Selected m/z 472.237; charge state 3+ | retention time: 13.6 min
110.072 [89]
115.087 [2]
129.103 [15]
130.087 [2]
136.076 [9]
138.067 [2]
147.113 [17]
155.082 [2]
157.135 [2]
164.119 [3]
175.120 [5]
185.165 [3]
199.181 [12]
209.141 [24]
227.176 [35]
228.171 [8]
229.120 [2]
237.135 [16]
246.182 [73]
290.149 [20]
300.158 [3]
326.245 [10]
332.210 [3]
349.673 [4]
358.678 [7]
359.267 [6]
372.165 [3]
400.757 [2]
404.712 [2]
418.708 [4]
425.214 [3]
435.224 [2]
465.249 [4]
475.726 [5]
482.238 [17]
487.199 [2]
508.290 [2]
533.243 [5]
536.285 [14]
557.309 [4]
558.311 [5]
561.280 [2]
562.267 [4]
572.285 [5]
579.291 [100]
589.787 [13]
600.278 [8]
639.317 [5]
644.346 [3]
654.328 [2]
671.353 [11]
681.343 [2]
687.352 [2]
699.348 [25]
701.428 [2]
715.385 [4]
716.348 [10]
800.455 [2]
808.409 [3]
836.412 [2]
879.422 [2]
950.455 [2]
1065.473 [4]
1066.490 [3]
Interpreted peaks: 579.291: y5+ | 110.072: imm(H) | 699.348: b6+ | 209.141: a2+ | 290.149: y5++ | 482.238: y4+ | 237.135: b2+ | 536.285: b5+ | 589.787: y10++ | 671.353: a6+ | 716.348: y6+ | 136.076: imm(Y) | 358.678: y6++ | 175.120: y1+ | 475.726: y8++ | 639.317: y11++ | 533.243: y9++ | 465.249: b4+ | 1065.473: y9+ | 349.673: y6-H2O++ | 562.267: y5-NH3+ | 418.708: b7++ | 300.158: int(LDA) | 425.214: y3+ | 808.409: a7+ | 332.210: b3-H2O+ | 879.422: y7+ | 836.412: b7+ | 508.290: a5+ | 229.120: int(LD) | 155.082: int(PG) | 561.280: y5-H2O+ | 950.455: y8+ | 681.343: b6-H2O+
Proposed peptide: HVLDAYHPGYSR
Reliability: 99%
Alternative assignments: none
Modified residues: none | Molecular formula: C64H91N19O18 | Calculated monoisotopic mass: 1413.6789 Da | Share of listed intensity explained: 64% | Backbone bonds with an ion: 10 of 11

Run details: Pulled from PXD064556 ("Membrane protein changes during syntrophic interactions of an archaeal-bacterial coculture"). The study's record names Nitratidesulfovibrio vulgaris str. Hildenborough and Methanococcus maripaludis S2. Conditions of this sample: material: whole cells; medium: CCMA medium, anaerobic, 37 °C; time: stationary phase. For digestion, trypsin was used. Mass spectrometer: Orbitrap Exploris 480. Fragmentation method: HCD.